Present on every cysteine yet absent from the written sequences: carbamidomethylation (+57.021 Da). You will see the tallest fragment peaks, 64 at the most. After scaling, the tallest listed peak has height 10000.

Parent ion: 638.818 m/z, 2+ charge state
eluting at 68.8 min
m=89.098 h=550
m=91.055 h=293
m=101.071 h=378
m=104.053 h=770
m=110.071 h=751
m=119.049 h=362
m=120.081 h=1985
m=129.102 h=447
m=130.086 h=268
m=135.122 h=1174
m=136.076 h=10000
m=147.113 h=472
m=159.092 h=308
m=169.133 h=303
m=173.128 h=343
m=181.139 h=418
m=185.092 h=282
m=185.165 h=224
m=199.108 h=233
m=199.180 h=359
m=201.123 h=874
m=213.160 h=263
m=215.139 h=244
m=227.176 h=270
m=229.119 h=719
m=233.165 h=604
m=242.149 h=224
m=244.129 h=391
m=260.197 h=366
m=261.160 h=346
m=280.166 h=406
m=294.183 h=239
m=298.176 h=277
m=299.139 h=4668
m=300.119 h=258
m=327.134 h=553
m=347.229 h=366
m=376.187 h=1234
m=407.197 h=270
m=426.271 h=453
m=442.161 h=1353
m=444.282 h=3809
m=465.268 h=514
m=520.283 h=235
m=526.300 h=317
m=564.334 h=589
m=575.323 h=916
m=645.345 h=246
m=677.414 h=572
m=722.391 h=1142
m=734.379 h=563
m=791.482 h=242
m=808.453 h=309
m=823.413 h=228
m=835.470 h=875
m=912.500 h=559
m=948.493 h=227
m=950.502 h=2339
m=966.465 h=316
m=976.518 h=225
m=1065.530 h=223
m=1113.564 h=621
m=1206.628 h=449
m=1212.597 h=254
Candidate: YYDLFMPSLK - favoured, 80%; else YYDIFMPSLK - outside chance, 20%
Fragment annotation (first sequence): 104.053 [immonium M], 120.081 [immonium F], 129.102 [y1-H2O], 130.086 [y1-NH3], 136.076 [immonium Y], 147.113 [y1], 173.128 [internal SL-CO], 185.092 [internal PS], 201.123 [internal SL], 229.119 [internal DL], 233.165 [internal LF-CO], 260.197 [y2], 261.160 [internal LF], 280.166 [internal PSL-H2O], 298.176 [internal PSL], 299.139 [a2], 327.134 [b2], 347.229 [y3], 376.187 [internal DLF], 426.271 [y4-H2O], 442.161 [b3], 444.282 [y4], 575.323 [y5], 722.391 [y6], 835.470 [y7], 950.502 [y8], 1113.564 [y9]

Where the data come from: Sample: Homo sapiens. The sample: strain: HCA2-hTert; material: primary fibroblasts; genotype: ATG7 knockout; treatment: heavy SILAC labeling (13C6 Arg, 13C6 Lys); time: 4 days of labeling; medium: SILAC MEM with 15% dialyzed FBS; setting: confluent quiescent culture. Peptides were fragmented with HCD.